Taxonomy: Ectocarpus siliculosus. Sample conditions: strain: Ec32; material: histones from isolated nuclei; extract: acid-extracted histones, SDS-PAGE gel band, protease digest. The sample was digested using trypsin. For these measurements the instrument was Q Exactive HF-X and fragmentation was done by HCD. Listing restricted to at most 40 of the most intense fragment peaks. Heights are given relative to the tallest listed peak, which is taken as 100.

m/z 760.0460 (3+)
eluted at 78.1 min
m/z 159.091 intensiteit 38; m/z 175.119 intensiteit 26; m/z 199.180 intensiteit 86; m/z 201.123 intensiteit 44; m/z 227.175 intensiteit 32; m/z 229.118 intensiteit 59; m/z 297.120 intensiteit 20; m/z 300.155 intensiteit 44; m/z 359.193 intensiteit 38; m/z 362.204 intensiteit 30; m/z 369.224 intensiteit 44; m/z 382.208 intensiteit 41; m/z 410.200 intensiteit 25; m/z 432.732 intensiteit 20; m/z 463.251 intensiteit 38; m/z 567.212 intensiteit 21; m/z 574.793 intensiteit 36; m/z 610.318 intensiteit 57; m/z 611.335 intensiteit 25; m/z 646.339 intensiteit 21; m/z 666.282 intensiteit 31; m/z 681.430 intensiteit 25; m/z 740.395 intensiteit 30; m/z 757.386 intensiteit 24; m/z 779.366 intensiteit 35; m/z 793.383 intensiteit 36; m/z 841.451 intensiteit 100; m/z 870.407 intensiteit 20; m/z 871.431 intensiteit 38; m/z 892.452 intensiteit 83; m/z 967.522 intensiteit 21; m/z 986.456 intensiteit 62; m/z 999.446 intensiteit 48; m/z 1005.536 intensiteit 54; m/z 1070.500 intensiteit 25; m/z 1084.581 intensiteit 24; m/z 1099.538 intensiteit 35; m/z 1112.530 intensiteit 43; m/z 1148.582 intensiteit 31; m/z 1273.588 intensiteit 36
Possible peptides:
#1 LLDEGHQVIC[+71.0371]LDNFFTSQK | probable
Modified residues: propionamide on C10; Monoisotopic mass: 2277.1100 Da; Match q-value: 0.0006; From protein: UDP-glucuronate decarboxylase (Esi_0946_0002, D7G944); Protein positions: 43-61; Species: Ectocarpus siliculosus; Residues the ladder does not order: D3-Q7, S17-K19
Identified fragments:
362.204: y3
463.251: y4
610.318: y5
757.386: y6
871.431: y7
986.456: y8
1099.538: y9
1273.588: y10
227.175: b2
793.383: b7
892.452: b8
1005.536: b9
199.180: a2